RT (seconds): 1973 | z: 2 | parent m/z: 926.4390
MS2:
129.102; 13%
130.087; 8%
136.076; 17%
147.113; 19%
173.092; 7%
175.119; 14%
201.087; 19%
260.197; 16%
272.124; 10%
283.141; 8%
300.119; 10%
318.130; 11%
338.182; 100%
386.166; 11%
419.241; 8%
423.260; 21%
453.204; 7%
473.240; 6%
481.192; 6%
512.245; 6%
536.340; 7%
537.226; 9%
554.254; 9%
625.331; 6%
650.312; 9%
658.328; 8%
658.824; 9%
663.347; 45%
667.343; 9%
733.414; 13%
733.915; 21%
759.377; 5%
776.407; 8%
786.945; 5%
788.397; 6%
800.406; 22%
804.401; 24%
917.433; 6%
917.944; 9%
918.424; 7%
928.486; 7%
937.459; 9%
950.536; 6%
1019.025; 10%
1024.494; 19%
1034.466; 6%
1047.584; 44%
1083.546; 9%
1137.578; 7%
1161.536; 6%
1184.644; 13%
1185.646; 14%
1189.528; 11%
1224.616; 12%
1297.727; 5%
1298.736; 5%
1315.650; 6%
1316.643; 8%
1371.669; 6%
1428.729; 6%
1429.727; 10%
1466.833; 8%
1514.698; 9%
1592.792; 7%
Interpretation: TSEYFSLSHHPLDYR (prob. 0.99)
Modified residues: none | Theoretical neutral mass: 1850.8588 Da | Precursor error: +2.5 ppm | Matched intensity: 41% | From protein: Semaphorin-3C (SEMA3C, Q99985) | Organism: Homo sapiens | Order taken from the database: T1-E3, P11-L12
Peak assignments:
136.076 Y immonium
175.119 y1
300.119 b3-H2O
318.130 b3
338.182 y2
453.204 y3
481.192 b4
663.347 y5
800.406 y6
917.433 p-H2O++
937.459 y7
1024.494 y8
1034.466 b9-H2O
1137.578 y9
1161.536 a10
1189.528 b10
1224.616 y10
1371.669 y11
1514.698 b13

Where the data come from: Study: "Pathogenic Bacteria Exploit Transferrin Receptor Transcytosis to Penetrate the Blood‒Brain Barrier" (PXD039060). The sample was obtained from Homo sapiens. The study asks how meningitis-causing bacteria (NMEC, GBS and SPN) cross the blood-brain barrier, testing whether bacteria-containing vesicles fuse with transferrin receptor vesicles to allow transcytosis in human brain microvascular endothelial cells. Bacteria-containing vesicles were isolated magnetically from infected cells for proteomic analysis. Sample details: strain: HBMEC (human brain microvascular endothelial cells). Digested with trypsin. How were the spectra acquired? On Q Exactive HF, using HCD.